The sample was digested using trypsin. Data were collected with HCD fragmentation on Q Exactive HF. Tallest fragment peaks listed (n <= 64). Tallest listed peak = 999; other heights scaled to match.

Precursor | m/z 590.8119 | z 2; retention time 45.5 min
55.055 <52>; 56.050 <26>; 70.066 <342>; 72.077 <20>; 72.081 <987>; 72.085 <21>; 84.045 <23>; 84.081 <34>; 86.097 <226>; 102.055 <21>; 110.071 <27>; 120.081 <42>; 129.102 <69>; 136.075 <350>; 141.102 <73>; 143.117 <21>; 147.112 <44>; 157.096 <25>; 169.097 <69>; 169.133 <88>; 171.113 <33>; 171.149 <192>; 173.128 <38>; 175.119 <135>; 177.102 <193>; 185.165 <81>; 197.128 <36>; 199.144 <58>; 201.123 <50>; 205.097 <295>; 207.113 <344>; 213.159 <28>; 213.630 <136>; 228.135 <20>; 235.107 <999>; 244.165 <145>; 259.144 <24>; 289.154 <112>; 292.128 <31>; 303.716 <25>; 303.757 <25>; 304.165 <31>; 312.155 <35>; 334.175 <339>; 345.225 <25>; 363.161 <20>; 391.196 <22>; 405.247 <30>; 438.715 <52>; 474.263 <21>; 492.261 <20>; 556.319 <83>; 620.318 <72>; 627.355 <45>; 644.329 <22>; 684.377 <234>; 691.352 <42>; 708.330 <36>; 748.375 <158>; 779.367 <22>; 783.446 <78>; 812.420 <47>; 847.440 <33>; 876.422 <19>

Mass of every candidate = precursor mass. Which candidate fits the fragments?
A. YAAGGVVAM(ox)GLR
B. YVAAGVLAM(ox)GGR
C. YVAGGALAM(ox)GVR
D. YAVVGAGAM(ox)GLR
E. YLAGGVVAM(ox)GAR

D fits best. In terms of matched b and y ions, the counts are 5 for A, 4 for B, 4 for C, 9 for D and 2 for E.

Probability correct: 0.99
Matched peaks:
  175.119 y1
  345.225 y3
  492.261 y4
  620.318 y6
  691.352 y7
  748.375 y8
  847.440 y9
  235.107 b2
  334.175 b3
  556.319 y6-CH4SO
  627.355 y7-CH4SO
  684.377 y8-CH4SO
  783.446 y9-CH4SO
  207.113 a2
  129.102 VG-CO internal
  143.117 AV-CO internal
  157.096 VG internal
  171.113 AV internal
  171.149 VV-CO internal
  199.144 VV internal
  228.135 VGA internal
  72.081 immonium V
  86.097 immonium L/I
  136.075 immonium Y